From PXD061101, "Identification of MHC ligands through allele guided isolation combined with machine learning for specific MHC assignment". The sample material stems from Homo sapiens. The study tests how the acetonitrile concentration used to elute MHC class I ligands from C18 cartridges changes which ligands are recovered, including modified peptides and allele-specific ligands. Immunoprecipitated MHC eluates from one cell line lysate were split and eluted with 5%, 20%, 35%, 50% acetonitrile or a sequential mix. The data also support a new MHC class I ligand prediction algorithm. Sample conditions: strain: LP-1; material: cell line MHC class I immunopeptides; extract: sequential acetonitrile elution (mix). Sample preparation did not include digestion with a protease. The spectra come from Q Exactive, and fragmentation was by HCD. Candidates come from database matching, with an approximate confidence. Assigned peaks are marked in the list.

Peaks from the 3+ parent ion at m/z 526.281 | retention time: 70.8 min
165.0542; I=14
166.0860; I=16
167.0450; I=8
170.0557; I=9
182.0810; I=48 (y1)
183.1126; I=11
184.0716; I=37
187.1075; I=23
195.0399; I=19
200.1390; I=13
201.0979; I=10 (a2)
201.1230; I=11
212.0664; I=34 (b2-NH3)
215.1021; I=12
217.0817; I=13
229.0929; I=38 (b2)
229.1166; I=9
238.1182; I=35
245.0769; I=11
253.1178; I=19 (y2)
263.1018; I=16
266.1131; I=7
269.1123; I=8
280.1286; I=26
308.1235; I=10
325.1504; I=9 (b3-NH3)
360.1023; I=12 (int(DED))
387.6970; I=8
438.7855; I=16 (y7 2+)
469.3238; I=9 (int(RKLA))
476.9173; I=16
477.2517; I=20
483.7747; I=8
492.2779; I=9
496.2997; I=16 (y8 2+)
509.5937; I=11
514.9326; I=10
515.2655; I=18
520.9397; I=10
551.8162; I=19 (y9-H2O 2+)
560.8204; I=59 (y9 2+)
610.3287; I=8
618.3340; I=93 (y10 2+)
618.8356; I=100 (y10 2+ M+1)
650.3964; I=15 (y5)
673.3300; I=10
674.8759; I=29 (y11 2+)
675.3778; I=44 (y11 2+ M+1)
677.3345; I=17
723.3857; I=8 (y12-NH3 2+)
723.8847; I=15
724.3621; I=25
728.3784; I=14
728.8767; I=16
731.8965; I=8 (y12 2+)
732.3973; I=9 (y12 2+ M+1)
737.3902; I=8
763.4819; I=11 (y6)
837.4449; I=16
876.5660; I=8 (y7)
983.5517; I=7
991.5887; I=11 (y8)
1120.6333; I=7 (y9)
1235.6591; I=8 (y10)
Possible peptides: {"NNLDEDLIRKLAY": "99%"}
Modifications: none | Elemental formula: C69H113N19O23 | Matched intensity: 54% | Bond coverage: 10 of 12 | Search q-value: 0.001 | Protein: Ubiquitin-like modifier-activating enzyme 1 (UBA1, P22314) | Protein positions: 376-388